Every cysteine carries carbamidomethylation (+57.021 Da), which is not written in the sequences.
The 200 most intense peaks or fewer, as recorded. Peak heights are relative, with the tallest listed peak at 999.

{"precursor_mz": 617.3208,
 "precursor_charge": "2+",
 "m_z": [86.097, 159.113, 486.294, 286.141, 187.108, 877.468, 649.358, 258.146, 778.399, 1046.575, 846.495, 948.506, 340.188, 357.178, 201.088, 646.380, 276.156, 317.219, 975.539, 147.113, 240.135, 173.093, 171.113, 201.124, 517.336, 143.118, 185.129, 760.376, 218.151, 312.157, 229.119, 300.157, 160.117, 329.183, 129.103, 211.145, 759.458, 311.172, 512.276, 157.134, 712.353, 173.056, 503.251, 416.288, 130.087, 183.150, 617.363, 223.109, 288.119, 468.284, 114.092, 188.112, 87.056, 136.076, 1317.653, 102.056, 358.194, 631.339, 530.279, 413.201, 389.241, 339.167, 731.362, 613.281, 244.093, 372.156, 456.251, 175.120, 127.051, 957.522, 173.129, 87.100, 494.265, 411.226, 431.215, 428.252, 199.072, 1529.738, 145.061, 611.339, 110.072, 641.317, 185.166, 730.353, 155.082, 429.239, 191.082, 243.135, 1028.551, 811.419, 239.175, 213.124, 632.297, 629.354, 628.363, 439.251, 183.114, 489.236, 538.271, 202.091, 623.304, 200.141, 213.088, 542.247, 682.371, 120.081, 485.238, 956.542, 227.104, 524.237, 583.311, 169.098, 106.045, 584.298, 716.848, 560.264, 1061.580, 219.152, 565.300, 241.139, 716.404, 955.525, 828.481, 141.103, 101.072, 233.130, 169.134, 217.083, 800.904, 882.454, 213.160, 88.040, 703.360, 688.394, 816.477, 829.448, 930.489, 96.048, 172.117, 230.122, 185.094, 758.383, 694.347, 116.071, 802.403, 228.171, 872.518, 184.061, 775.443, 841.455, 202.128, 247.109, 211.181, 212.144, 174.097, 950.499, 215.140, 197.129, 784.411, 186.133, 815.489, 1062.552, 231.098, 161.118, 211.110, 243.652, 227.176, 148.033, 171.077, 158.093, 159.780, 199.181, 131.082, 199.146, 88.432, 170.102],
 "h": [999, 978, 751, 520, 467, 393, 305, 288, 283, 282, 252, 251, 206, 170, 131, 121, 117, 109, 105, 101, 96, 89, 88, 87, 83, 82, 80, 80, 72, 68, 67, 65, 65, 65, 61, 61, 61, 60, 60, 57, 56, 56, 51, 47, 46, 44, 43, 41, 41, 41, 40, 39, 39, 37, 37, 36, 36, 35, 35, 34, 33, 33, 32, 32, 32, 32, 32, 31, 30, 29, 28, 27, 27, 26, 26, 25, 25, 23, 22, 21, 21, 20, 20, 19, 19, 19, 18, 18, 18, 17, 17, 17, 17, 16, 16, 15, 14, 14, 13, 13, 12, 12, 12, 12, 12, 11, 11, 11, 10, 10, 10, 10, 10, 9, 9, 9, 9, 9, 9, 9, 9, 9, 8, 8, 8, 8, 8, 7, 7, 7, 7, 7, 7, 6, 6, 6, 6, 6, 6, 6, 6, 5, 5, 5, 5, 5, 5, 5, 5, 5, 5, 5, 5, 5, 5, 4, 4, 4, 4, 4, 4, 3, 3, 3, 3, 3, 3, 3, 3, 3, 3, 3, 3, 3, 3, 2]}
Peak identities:
86.097 immonium L/I
87.100 immonium L/I+i
88.040 immonium D
102.056 immonium E
129.103 y1-H2O
130.087 y1-NH3
136.076 immonium Y
143.118 internal AV-CO
145.061 a2
147.113 y1
157.134 internal LA-CO
171.113 internal AV
172.117 internal AV+i
173.056 b2
183.150 internal PL-CO
185.129 internal LA
186.133 internal LA+i
201.124 internal DL-CO
202.128 internal DL-CO+i
211.145 internal PL
215.140 internal LE-CO
229.119 internal DL
230.122 internal DL+i
243.135 internal LE
258.146 a3
276.156 y2
286.141 b3
300.157 internal DLA
329.183 a4
339.167 b4-H2O
340.188 internal PLE
357.178 b4
389.241 y3
428.252 a5
456.251 b5
468.284 y4-H2O
486.294 y4
489.236 internal VEYP
503.251 internal EYPL
649.358 y5
778.399 y6
877.468 y7
930.489 y8-H2O
948.506 y8
ID: GDLAVEYPLEK 0.99
Modified residues: none; Chemical formula: C56H88N12O19; Bonds covered: 9 of 10; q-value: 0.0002; Source protein: Pyruvate kinase (pyk1, A0ABY3YYB1); Protein's organism: Streptomyces rimosus; Precursor neutral mass: 1232.627 Da

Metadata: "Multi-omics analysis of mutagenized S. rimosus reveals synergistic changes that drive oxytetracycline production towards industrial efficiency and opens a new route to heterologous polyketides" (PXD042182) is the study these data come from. The analysed material came from Streptomyces rimosus subsp. rimosus. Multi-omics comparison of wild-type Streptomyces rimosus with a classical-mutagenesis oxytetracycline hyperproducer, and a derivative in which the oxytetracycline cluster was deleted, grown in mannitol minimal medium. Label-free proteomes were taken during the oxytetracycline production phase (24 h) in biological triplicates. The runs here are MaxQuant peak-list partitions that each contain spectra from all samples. The sample: material: cells. Proteolysis: trypsin. The data come from Q Exactive HF. The peak lists were processed by MaxQuant, which moves fragments of known charge to their 1+ m/z.